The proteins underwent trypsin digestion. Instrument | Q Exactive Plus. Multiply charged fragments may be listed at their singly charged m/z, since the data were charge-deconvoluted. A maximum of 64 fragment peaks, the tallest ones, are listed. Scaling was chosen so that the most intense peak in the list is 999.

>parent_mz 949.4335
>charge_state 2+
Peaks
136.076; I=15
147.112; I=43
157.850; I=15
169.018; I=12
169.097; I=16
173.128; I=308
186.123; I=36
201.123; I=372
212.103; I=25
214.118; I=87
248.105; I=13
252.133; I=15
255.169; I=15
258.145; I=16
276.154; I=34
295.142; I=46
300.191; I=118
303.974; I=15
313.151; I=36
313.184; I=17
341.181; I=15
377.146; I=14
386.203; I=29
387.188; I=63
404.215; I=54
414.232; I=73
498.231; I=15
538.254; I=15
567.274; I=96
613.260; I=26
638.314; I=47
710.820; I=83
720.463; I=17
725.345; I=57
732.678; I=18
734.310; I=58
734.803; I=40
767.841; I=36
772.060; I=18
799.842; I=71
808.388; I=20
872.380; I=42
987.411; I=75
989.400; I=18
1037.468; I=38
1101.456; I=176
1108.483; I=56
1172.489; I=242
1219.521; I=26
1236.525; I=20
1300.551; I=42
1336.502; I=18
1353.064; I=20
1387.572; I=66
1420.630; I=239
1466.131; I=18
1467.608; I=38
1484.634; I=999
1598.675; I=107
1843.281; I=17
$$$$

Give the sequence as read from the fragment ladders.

With m/z 949.4335 and charge 2+, the precursor has a neutral mass of 1896.852 Da.

y ladder, starting at 19.018 for water plus a proton, read from the C-terminus:
y1 147.112: +128.094 = K
y2 276.154: +129.042 = E
y3 404.215: +128.061 = Q
y4 567.274: +163.059 = Y
y5 638.314: +71.040 = A
y6 725.345: +87.031 = S
y7 872.380: +147.035 = M(+15.99)
y8 987.411: +115.031 = D
y9 1101.456: +114.045 = N
y10 1172.489: +71.033 = A
y11 1300.551: +128.062 = Q
y12 1387.572: +87.021 = S
y13 1484.634: +97.062 = P
y14 1598.675: +114.041 = N
Step from the final y ion to the whole peptide (MH+): 299.18 = unidentified residues

b ions: N-terminus first, starting mass one proton (1.007):
b2 201.123: +200.116 = a gap that could be L/I + S, or T + V
b3 300.191: +99.068 = V
b4 414.232: +114.041 = N

Partial sequence: {200.116}VNPSQANDM[+15.9949]SAYQEK.

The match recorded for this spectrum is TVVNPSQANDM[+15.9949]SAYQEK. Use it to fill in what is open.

200.116 = TV (calculated 200.116)
The peptide's calculated mass is 1896.852 Da.

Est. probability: 0.99
Fragment ions:
  1484.634 y13
  201.123 b2
  173.128 a2
  1172.489 y10
  1420.630 y13-CH4SO
  1101.456 y9
  300.191 b3
  1598.675 y14
  567.274 y4
  214.118 VN internal
  987.411 y8
  414.232 b4
  799.842 y14++
  1387.572 y12
  387.188 y3-NH3
  734.310 y13-NH3++
  725.345 y6
  1108.483 y10-CH4SO
  404.215 y3
  638.314 y5
  295.142 PSQ-H2O internal
  147.112 y1
  1300.551 y11
  872.380 y7
  1467.608 y13-NH3
  186.123 VN-CO internal
  767.841 y14-CH4SO++
  313.151 PSQ internal
  276.154 y2
  386.203 y3-H2O
  613.260 PSQAND internal
  212.103 NP internal
  808.388 y7-CH4SO
  313.184 VVN internal
  258.145 y2-H2O
  498.231 PSQAN internal
  136.076 immonium Y